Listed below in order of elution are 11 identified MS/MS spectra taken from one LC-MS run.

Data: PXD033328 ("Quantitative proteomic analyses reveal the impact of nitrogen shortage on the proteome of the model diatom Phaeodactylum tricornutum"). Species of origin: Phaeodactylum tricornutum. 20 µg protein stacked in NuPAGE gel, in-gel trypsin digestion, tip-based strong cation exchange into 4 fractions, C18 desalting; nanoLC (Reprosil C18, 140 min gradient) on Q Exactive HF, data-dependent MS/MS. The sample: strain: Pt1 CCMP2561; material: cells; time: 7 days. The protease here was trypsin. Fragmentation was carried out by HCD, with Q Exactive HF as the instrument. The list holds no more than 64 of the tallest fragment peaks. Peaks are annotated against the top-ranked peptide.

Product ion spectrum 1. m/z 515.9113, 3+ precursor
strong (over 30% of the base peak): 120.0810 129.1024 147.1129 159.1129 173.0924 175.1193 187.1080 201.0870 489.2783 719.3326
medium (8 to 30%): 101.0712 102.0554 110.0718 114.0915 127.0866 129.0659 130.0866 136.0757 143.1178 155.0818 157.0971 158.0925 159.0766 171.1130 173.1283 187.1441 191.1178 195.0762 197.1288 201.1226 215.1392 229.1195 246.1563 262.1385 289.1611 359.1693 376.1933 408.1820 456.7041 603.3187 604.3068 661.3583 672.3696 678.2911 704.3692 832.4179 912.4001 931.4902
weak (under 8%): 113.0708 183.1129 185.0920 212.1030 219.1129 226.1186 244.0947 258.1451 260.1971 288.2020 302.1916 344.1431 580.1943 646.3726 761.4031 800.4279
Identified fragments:
| m/z | ion |
|---|---|
| 147.1129 | y1 +K |
| 678.2911 | y6 |
| 408.1820 | y7^2 +H |
| 912.4001 | y8 +P |
| 456.7041 | y8^2 |
| 187.1080 | b2 +SV |
| 258.1451 | b3 +A |
| 129.1024 | y1-H2O |
| 130.0866 | y1-NH3 |
| 159.1129 | a2 |
| 110.0718 | Imm-H |
| 120.0810 | Imm-F |
Top candidate: SVAFGTAPHDDDSVK
Confidence: 90%
Mods: none | Precursor mass error: +0.9 ppm | Precursor neutral mass: 1544.712 Da | Order not fixed by the main ion series: S1-V2, F4-A7, D10-V14
Likely co-fragmented peptide: AEIDDIGSGR (2+), giving y1 175.1193, b2 201.0870, y4 376.1933, y5 489.2783, y6 604.3068, y7 719.3326, y8 832.4179

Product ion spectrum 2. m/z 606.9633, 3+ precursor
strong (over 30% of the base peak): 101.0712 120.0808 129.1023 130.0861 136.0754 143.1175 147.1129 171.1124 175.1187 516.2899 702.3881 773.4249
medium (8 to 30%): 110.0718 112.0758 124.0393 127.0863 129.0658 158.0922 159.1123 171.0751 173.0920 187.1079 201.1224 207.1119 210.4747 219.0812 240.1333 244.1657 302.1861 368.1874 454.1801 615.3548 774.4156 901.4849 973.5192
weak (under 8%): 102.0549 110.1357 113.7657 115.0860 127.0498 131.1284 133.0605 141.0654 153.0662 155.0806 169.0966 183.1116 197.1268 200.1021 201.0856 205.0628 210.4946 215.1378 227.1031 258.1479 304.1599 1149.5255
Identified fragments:
| m/z | ion |
|---|---|
| 175.1187 | y1 +R |
| 516.2899 | y5 |
| 615.3548 | y6 +V |
| 702.3881 | y7 +S |
| 773.4249 | y8 +A |
| 901.4849 | y10 +GA |
| 205.0628 | b2 +GM[Oxidation] |
| 158.0922 | y1-NH3 |
| 141.0654 | b2-CH4SO |
| 200.1021 | int(AGA) |
| 101.0712 | Imm-Q |
| 102.0549 | Imm-E |
Top candidate: GM[Oxidation]NATEVQAGAASVGANVR
Confidence: 90%
Mods: oxidation on M2 | Precursor mass error: -0.5 ppm | Precursor neutral mass: 1817.868 Da | Order not fixed by the main ion series: G1-M2, N3-A9, G10-A11, G15-V18

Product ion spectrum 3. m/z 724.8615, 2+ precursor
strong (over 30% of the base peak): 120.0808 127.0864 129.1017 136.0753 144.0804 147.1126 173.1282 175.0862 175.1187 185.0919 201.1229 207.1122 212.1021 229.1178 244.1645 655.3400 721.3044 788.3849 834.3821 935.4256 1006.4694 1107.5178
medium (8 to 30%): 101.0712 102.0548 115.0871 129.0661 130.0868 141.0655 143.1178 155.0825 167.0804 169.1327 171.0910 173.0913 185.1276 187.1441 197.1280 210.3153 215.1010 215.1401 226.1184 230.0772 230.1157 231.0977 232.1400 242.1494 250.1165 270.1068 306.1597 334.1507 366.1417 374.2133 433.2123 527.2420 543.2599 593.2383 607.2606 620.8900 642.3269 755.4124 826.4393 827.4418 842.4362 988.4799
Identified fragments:
| m/z | ion |
|---|---|
| 175.1187 | y1 +R |
| 433.2123 | y4 +SGN |
| 593.2383 | y5 +C[Carbamidomethyl] |
| 721.3044 | y6 +Q |
| 834.3821 | y7 +L |
| 935.4256 | y8 +T |
| 1006.4694 | y9 +A |
| 1107.5178 | y10 +T |
| 229.1178 | b2 +VE |
| 201.1229 | a2 |
| 101.0712 | Imm-Q |
| 102.0548 | Imm-E |
Top candidate: VEITATLQC[Carbamidomethyl]SGNR
Confidence: 99%
Mods: carbamidomethylation on C9 | Precursor mass error: -0.3 ppm | Precursor neutral mass: 1447.708 Da | Order not fixed by the main ion series: V1-E2, S10-N12

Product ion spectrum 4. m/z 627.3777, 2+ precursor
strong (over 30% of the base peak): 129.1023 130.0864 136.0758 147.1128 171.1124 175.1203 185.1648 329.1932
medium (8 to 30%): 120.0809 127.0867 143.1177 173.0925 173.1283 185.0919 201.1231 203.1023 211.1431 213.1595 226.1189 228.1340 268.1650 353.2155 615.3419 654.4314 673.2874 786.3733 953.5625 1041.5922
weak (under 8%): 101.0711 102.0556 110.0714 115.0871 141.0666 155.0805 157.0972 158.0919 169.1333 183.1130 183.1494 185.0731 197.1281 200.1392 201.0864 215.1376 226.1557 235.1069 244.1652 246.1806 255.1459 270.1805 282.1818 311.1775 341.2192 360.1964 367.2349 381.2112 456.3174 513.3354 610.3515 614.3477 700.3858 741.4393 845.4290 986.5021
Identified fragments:
| m/z | ion |
|---|---|
| 147.1128 | y1 +K |
| 246.1806 | y2 +V |
| 456.3174 | y4 +PI |
| 513.3354 | y5 +G |
| 1041.5922 | y10 |
| 213.1595 | b2 +VI |
| 270.1805 | b3 +G |
| 129.1023 | y1-H2O |
| 130.0864 | y1-NH3 |
| 185.1648 | a2 |
| 268.1650 | int(LGP) |
| 367.2349 | int(GPIV) |
Top candidate: VIGDKDLGPIVK
Confidence: 99%
Mods: none | Precursor mass error: +1.4 ppm | Precursor neutral mass: 1252.741 Da | Order not fixed by the main ion series: V1-I2, D4-L7, P9-I10

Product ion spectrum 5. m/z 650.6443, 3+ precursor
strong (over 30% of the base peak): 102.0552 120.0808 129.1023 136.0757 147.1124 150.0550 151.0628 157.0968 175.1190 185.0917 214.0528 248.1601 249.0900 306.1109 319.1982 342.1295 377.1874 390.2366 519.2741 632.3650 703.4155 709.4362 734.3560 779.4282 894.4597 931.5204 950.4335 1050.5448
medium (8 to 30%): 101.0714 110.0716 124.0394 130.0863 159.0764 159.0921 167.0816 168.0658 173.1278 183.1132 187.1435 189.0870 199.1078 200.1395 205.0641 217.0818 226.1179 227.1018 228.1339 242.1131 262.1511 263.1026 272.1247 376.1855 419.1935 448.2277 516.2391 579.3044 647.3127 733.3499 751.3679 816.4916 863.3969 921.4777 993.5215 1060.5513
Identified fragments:
| m/z | ion |
|---|---|
| 175.1190 | y1 +R |
| 262.1511 | y2 +S |
| 448.2277 | y3 +W |
| 519.2741 | y4 +A |
| 734.3560 | y6 +SQ |
| 863.3969 | y7 +E |
| 950.4335 | y8 +S |
| 228.1339 | b2 +QV |
| 101.0714 | a1 |
| 200.1395 | a2 |
| 102.0552 | Imm-E |
| 159.0921 | Imm-W |
Top candidate: QVEASVSEGLSESQAWSR
Confidence: 90%
Mods: none | Precursor mass error: -0.8 ppm | Precursor neutral mass: 1948.911 Da | Order not fixed by the main ion series: Q1-V2, E3-L10, S13-Q14
Likely co-fragmented peptide: TM[Oxidation]GVDFIEAATK (2+), giving y1 147.1124, y2 248.1601, b2 249.0900, b3 306.1109, y3 319.1982, y4 390.2366, y6 632.3650, y7 779.4282, y8 894.4597, y9 993.5215, y10 1050.5448

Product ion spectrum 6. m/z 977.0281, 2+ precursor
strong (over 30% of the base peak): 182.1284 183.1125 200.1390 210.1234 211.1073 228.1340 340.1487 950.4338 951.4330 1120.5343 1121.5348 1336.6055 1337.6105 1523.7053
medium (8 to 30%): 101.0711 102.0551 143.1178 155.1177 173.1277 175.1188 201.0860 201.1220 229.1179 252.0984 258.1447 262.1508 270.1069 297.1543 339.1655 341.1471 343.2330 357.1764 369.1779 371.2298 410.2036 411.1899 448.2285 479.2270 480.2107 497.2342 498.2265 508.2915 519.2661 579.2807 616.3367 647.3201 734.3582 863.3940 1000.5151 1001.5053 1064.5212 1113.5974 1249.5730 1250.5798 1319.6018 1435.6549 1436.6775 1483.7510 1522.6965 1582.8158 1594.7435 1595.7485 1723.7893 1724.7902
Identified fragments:
| m/z | ion |
|---|---|
| 175.1188 | y1 +R |
| 616.3367 | y5 |
| 1000.5151 | y8 +QQQ |
| 1113.5974 | y9 +I |
| 1483.7510 | y13 |
| 1582.8158 | y14 +V |
| 201.1220 | b2 +TV |
| 258.1447 | b3 +G |
| 371.2298 | b4 +I |
| 183.1125 | b2-H2O |
| 173.1277 | a2 |
| 343.2330 | a4 |
| 101.0711 | Imm-Q |
| 102.0551 | Imm-E |
Top candidate: TVGIVGGQQIQQQAQELR
Confidence: 90%
Mods: none | Precursor mass error: -1.2 ppm | Precursor neutral mass: 1952.042 Da | Order not fixed by the main ion series: T1-V2, G6-Q9, A14-L17
Likely co-fragmented peptide: QVEASVSEGLSESQAWSR (2+), giving b2 228.1340, y2 262.1508, b3 357.1764, y3 448.2285, y4 519.2661, y5 647.3201, y6 734.3582, y7 863.3940, y8 950.4338, y10 1120.5343, y11 1249.5730, y12 1336.6055

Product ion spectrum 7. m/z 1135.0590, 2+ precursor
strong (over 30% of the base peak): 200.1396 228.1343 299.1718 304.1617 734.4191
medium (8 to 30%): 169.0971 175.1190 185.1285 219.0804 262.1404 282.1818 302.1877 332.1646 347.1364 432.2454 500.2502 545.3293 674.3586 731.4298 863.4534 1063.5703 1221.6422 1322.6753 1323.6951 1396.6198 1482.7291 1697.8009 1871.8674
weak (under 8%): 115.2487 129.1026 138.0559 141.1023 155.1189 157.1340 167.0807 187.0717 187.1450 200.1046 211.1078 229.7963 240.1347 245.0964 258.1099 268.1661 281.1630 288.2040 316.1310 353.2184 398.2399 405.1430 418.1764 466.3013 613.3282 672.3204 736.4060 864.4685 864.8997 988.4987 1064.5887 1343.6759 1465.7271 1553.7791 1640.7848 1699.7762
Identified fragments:
| m/z | ion |
|---|---|
| 175.1190 | y1 +R |
| 288.2040 | y2 +L |
| 734.4191 | y6 |
| 863.4534 | y7 +E |
| 1063.5703 | y9 +SL |
| 1221.6422 | y11 +SA |
| 1322.6753 | y12 +T |
| 1482.7291 | y13 +C[Carbamidomethyl] |
| 1553.7791 | y14 +A |
| 1640.7848 | y15 +S |
| 1697.8009 | y16 +G |
| 1871.8674 | y18 +SS |
| 228.1343 | b2 +NI |
| 299.1718 | b3 +A |
| 398.2399 | b4 +V |
| 1465.7271 | y13-NH3 |
| 211.1078 | b2-NH3 |
| 281.1630 | b3-H2O |
| 200.1396 | a2 |
| 157.1340 | int(IA-CO) |
| 185.1285 | int(IA) |
Top candidate: NIAVSSGSAC[Carbamidomethyl]TSASLEPSYVLR
Confidence: 99%
Mods: carbamidomethylation on C10 | Precursor mass error: -1.0 ppm | Precursor neutral mass: 2268.103 Da | Order not fixed by the main ion series: N1-I2, S12-A13, S14-L15, P17-V20
Likely co-fragmented peptide: GEAM[Oxidation]QAAADAVDSGM[Oxidation]VSVIGLDK (2+), giving b2 187.0717, b3 258.1099, y2 262.1404, b4 405.1430, y4 432.2454, y5 545.3293, y7 731.4298

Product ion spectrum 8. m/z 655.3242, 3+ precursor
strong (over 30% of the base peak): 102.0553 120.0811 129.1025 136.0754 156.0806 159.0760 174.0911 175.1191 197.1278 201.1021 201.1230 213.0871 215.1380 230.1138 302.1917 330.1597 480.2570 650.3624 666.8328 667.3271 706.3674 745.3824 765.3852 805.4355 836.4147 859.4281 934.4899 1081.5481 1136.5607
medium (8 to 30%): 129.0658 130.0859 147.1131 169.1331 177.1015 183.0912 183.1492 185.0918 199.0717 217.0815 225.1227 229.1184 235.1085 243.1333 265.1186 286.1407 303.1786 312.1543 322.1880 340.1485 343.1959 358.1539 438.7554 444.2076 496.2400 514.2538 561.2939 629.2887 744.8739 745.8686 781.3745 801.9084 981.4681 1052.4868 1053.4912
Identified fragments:
| m/z | ion |
|---|---|
| 175.1191 | y1 +R |
| 480.2570 | y4 +FAS |
| 650.3624 | y6 +GL |
| 765.3852 | y7 +D |
| 836.4147 | y8 +A |
| 1052.4868 | y10 +SE |
| 213.0871 | b2 +DP |
| 312.1543 | b3 +V |
| 514.2538 | b5 +TT |
| 496.2400 | b5-H2O |
| 781.3745 | b8-H2O |
| 185.0918 | a2 |
| 286.1407 | int(PTS) |
| 102.0553 | Imm-E |
| 120.0811 | Imm-F |
| 1053.4912 | y10+i |
Top candidate: DPVTTPTSLSEADGLFASR
Confidence: 99%
Mods: none | Precursor mass error: -1.4 ppm | Precursor neutral mass: 1962.951 Da | Order not fixed by the main ion series: D1-P2, P6-L9, S10-E11, G14-L15, F16-S18

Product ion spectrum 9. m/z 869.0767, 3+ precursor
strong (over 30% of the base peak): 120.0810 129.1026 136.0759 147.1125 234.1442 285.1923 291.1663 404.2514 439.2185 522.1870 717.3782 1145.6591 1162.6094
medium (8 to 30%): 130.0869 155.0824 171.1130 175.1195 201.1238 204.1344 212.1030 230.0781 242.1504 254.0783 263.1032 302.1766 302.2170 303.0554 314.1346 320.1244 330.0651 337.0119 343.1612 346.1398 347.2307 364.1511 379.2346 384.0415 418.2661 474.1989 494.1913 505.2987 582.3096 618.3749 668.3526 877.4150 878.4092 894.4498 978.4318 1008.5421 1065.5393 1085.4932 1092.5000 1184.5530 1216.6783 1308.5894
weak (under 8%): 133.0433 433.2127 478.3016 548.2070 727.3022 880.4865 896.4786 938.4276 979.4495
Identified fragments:
| m/z | ion |
|---|---|
| 147.1125 | y1 +K |
| 204.1344 | y2 +G |
| 291.1663 | y3 +S |
| 404.2514 | y4 +L |
| 717.3782 | y7 +PTD |
| 877.4150 | y8 +C[Carbamidomethyl] |
| 1092.5000 | y10 +NT |
| 171.1130 | b2 +IG |
| 433.2127 | b4 +FD |
| 938.4276 | b8 |
| 1085.4932 | b9 +F |
| 1184.5530 | b10 +V |
| 129.1026 | y1-H2O |
| 130.0869 | y1-NH3 |
| 314.1346 | int(PTD) |
| 320.1244 | int(GFD) |
| 120.0810 | Imm-F |
| 133.0433 | Imm-C(cam) |
Top candidate: IGFDFDKDFVITDNTC[Carbamidomethyl]PTDLSGK
Confidence: 99%
Mods: carbamidomethylation on C16 | Precursor mass error: +1.1 ppm | Precursor neutral mass: 2604.208 Da | Order not fixed by the main ion series: I1-G2, F3-D4, F5-D8, I11-D13, N14-T15, P17-D19

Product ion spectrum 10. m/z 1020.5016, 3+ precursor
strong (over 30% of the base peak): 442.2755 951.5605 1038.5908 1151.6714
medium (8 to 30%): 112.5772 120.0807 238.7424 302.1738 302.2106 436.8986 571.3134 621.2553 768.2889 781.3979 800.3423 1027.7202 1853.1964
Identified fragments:
| m/z | ion |
|---|---|
| 442.2755 | y4 |
| 571.3134 | y5 +E |
| 951.5605 | y9 |
| 1038.5908 | y10 +S |
| 1151.6714 | y11 +I |
| 621.2553 | b6 |
| 768.2889 | b7 +M[Oxidation] |
Top candidate: SGTEM[Oxidation]VM[Oxidation]PGDNTTVDVELISPVALEPGLR
Confidence: 90%
Mods: oxidation on M5 and oxidation on M7 | Precursor mass error: -0.3 ppm | Precursor neutral mass: 3058.483 Da | Order not fixed by the main ion series: S1-V6, P8-L18, P21-L24, P26-R29

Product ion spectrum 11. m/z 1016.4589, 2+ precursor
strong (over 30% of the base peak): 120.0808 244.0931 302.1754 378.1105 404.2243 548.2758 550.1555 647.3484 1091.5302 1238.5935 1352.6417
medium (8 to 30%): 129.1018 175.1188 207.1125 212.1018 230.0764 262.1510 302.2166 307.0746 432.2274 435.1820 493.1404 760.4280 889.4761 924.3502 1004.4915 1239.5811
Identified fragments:
| m/z | ion |
|---|---|
| 175.1188 | y1 +R |
| 262.1510 | y2 +S |
| 404.2243 | y4 +AA |
| 548.2758 | y6 +GS |
| 647.3484 | y7 +V |
| 760.4280 | y8 +L |
| 889.4761 | y9 +E |
| 1004.4915 | y10 +D |
| 1091.5302 | y11 +S |
| 1238.5935 | y12 +F |
| 1352.6417 | y13 +N |
| 924.3502 | b8-NH3 |
| 244.0931 | int(ADG) |
| 120.0808 | Imm-F |
Top candidate: C[Carbamidomethyl]YADGLNFSDELVGSAASR
Confidence: 99%
Mods: carbamidomethylation on C1 | Precursor mass error: +1.4 ppm | Precursor neutral mass: 2030.903 Da | Order not fixed by the main ion series: C1-L6, G14-S15